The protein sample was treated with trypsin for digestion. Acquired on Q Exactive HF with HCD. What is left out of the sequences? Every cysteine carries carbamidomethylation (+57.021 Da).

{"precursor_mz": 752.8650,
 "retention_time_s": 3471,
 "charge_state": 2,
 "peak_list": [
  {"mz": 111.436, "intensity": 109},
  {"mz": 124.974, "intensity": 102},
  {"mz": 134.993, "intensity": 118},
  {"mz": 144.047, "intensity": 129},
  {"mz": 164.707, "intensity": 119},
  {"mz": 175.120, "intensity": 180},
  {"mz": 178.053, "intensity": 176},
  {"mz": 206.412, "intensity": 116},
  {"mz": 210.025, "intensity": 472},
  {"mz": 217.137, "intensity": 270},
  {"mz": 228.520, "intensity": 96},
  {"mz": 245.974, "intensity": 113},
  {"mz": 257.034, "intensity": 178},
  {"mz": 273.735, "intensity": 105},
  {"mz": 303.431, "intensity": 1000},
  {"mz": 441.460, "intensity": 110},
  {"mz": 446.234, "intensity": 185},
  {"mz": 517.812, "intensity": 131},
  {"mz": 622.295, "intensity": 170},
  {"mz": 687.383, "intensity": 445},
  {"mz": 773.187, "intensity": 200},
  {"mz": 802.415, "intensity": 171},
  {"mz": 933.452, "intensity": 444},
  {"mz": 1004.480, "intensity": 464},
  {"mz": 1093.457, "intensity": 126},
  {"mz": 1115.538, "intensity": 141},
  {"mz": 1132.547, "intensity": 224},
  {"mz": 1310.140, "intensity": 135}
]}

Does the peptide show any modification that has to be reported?
No, none.

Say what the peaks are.
175.12 -> y(1), 446.23 -> y(4), 687.38 -> y(6), 802.42 -> y(7), 933.45 -> y(8), 1004.48 -> y(9), 1132.55 -> y(10), 622.30 -> y(11)-NH3^2+, 217.14 -> a(2)

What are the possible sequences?
MLQQAMDQLAAER [firm, 99%]

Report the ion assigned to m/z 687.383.
What appears at m/z 687.383 is y(6), namely the last 6 residues (QLAAER), charge 1+.

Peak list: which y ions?
y1, y4, y6, y7, y8, y9 and y10.

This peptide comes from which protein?
Uncharacterized protein (Dvir\GJ18644, B4M2J3), residues 59 to 71.

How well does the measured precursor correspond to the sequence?
With a calculated m/z of 752.8660, the error comes to -1.3 ppm.